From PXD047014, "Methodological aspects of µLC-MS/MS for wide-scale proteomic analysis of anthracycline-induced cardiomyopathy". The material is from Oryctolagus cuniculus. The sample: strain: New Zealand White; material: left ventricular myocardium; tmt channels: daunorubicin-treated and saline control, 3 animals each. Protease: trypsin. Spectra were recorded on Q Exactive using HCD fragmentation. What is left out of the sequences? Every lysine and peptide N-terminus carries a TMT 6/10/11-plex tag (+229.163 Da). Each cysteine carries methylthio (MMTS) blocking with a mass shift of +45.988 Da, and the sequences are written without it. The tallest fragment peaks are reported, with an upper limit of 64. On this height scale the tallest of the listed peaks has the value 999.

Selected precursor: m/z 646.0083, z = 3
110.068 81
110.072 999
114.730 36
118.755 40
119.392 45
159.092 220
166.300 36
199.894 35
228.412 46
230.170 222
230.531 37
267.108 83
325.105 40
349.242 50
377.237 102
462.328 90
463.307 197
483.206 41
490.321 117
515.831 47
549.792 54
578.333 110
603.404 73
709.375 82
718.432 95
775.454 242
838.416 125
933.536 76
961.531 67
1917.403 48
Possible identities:
- FIIDGWHEMDSK	secure
Mods: only the fixed ones
Molecular formula: C83[13C]8H136N18[15N]2O24S
Matched intensity: 83%
Cleavages seen: 10 of 11
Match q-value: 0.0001
Neutral mass: 1935.003 Da
Interpreted peaks:
- imm H, 110.072
- imm W, 159.092
- intact tag, 230.170
- internal-HE, 267.108
- a(1), 349.242
- b(1), 377.237
- a(2), 462.328
- y(2), 463.307
- b(2), 490.321
- y(3), 578.333
- b(3), 603.404
- y(4), 709.375
- b(4), 718.432
- b(5), 775.454
- y(5), 838.416
- a(6), 933.536
- b(6), 961.531